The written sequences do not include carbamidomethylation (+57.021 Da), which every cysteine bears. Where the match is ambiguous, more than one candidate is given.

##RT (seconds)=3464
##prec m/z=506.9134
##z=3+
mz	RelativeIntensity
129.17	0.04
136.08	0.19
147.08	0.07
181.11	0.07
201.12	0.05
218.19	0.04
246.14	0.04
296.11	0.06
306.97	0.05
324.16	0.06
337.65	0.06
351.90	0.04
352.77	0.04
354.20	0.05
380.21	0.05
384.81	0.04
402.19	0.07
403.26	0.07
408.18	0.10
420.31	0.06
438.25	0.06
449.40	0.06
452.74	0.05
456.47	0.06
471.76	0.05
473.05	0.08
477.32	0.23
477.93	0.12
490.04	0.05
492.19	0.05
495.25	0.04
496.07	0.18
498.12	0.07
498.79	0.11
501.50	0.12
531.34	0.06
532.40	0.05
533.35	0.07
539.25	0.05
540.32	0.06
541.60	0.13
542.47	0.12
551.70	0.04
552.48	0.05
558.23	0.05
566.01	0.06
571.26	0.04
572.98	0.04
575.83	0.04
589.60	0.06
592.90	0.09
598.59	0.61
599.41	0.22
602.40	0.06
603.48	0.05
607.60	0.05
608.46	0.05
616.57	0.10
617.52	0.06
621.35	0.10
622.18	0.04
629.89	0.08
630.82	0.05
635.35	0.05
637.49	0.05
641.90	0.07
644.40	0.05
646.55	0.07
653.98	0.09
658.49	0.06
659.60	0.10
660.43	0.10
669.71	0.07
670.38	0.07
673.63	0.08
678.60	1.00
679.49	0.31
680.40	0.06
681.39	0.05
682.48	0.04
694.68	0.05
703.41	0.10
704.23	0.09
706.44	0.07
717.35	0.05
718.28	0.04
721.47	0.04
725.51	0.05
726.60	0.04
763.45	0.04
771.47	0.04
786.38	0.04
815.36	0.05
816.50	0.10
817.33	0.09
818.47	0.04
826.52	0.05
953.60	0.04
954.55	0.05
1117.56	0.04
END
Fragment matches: y1 at 147.08; y2 at 218.19; y4 at 402.19; y5 at 531.34; y6 at 644.40; y8 at 816.50; y9 at 953.60; y9^2 at 477.32; y10^2 at 541.60; y11^2 at 598.59; y12^2 at 678.60; b2 at 324.16; b5 at 703.41; b9 at 1117.56; a2 at 296.11; imm(Y) at 136.08
Likeliest peptide: YCIEHGDLELAAK
How sure: 99%
Next best: n/a
Molecular formula: C66H103N17O22S
Calculated monoisotopic mass: 1517.7184 Da
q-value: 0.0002
Protein: MICOS complex subunit MIC60 (IMMT, Q16891)
Location: 696-708
Observed mass: 1517.718 Da
Peptide ends: one end was not made by the enzyme
Order not shown by the fragments: G6-D7, L10-A11

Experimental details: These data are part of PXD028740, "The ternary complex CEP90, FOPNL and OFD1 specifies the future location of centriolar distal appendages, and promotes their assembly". The sample was taken from Homo sapiens. Recorded for this sample: strain: HEK293 Flp-In T-REx; material: centrosome-nucleus complexes; extract: streptavidin pull-down (BioID). Peptides were generated by digestion with trypsin. Spectra were recorded on Orbitrap Fusion using CID fragmentation. Low-resolution MS/MS; allow 0.5 m/z on fragment masses.